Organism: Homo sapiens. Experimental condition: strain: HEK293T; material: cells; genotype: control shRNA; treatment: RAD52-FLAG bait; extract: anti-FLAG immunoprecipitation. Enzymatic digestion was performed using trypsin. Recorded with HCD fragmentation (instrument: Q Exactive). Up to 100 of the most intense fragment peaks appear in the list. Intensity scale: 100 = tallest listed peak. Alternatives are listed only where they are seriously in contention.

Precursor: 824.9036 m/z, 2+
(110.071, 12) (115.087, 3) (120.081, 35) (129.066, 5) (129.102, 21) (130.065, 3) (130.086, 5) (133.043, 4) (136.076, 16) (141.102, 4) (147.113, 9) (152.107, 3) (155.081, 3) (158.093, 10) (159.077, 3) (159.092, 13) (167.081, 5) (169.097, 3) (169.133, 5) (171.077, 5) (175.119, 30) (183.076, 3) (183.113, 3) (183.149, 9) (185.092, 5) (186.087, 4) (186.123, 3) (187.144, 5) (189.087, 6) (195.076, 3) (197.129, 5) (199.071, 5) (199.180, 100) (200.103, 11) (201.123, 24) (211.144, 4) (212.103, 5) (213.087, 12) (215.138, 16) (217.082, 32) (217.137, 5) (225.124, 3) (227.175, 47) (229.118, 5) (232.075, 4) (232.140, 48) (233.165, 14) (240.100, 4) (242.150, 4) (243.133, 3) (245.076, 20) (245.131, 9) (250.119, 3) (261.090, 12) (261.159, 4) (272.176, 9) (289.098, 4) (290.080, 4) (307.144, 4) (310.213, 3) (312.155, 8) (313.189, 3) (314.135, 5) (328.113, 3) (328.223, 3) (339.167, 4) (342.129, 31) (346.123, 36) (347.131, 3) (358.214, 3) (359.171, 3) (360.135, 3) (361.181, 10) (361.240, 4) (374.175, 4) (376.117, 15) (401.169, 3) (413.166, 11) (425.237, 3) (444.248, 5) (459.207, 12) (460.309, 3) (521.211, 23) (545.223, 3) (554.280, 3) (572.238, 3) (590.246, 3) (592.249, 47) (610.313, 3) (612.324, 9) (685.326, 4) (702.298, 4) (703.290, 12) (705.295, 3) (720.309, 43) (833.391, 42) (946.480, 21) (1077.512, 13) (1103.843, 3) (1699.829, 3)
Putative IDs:
1) ILTDEMLLQAC[Carbamidomethyl]EGR [confident]
Molecular formula: C68H117N19O24S2
Mass error: -2.0 ppm
Share of listed intensity explained: 64%
Bonds covered: 11 of 13
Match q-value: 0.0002
Source protein: G patch domain-containing protein 4 (GPATCH4, Q5T3I0)
Residues: 142-155
Taxon: Homo sapiens
Neutral mass: 1647.793 Da
Residues whose order the peaks leave open: D4-E5
Labelled peaks:
199.18 a2
232.14 y2
592.25 y5
227.18 b2
720.31 y6
833.39 y7
346.12 internal TDE
217.08 internal TD
175.12 y1
521.21 y4
946.48 y8
245.08 internal DE
215.14 internal LT
376.12 internal DEM
1077.51 y9
703.29 y6-NH3
459.21 internal LTDE
261.09 internal EM
200.10 internal QA
361.18 y3
158.09 y1-NH3
245.13 internal ML
189.09 internal TD-CO
187.14 internal LT-CO
217.14 internal ML-CO
199.07 internal TD-H2O
197.13 internal LT-H2O
133.04 immonium C(cam)
685.33 b6-H2O
242.15 internal LQ
290.08 internal C[Carbamidomethyl]E
232.08 internal AC[Carbamidomethyl]
374.18 internal EML
702.30 y6-H2O
328.11 internal TDE-H2O
360.14 internal QAC[Carbamidomethyl]
554.28 b5-H2O
358.21 internal MLL
328.22 b3
313.19 internal LQA
425.24 b4-H2O
310.21 b3-H2O